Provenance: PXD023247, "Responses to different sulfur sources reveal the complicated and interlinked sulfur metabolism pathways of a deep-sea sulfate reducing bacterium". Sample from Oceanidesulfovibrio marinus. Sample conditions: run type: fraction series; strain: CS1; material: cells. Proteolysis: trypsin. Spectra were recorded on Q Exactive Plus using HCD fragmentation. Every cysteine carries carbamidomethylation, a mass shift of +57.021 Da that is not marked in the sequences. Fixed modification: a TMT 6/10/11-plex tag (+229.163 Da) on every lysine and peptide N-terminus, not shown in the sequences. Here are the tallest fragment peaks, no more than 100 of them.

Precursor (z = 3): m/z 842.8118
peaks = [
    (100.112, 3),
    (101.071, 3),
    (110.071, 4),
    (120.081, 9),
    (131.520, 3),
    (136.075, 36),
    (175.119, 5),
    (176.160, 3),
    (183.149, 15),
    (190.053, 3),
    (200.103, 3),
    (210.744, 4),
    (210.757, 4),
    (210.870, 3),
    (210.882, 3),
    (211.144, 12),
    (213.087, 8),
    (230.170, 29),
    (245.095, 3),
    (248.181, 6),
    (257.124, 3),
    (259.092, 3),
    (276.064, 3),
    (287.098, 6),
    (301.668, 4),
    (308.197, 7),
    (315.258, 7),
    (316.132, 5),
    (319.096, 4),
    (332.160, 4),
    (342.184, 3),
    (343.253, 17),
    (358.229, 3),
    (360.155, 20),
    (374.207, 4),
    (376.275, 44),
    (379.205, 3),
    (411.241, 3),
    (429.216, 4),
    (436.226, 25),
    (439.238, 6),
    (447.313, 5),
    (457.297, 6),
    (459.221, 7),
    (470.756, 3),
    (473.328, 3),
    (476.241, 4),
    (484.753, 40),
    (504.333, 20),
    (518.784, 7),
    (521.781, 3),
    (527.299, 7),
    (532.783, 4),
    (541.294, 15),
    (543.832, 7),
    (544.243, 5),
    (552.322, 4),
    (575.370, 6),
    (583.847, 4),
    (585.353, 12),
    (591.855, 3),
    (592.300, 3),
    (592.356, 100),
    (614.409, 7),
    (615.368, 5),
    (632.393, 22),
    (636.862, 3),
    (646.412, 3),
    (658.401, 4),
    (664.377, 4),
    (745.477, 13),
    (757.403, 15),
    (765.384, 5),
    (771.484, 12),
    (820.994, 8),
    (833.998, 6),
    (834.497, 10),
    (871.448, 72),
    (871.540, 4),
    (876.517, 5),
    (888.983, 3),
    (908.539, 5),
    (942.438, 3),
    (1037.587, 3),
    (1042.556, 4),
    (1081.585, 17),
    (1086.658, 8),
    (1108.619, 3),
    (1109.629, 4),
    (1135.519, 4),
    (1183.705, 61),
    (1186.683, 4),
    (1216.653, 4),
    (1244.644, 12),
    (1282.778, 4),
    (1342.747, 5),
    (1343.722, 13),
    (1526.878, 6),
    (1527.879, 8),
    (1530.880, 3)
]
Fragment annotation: 101.071 immonium Q; 136.075 immonium Y; 183.149 int(PL-CO); 211.144 int(PL); 230.170 cleaved tag; 257.124 int(QQ); 287.098 int(GDN); 308.197 int(PPL); 342.184 int(PLM); 358.229 b1; 374.207 int(PLY); 376.275 y1; 439.238 int(PPLM); 457.297 b2; 504.333 y2; 543.832 y7++; 552.322 int(PPLMI); 583.847 y8-NH3++; 585.353 b3; 592.356 y8++; 615.368 y3-NH3; 632.393 y3; 745.477 y4; 757.403 b5; 871.448 b6; 876.517 y5; 1081.585 b8; 1086.658 y7; 1183.705 y8; 1216.653 a9; 1244.644 b9; 1282.778 y9; 1343.722 b10
Best match: QVQGDNPLYVPPLMIQQK (0.99)
Chemical formula: C109[13C]8H190N26[15N]2O31S
Calculated monoisotopic mass: 2525.4082 Da
Error: +2.1 ppm
Precursor neutral mass: 2525.414 Da
Residues the ladder does not order: G4-D5, P7-L8, P12-L13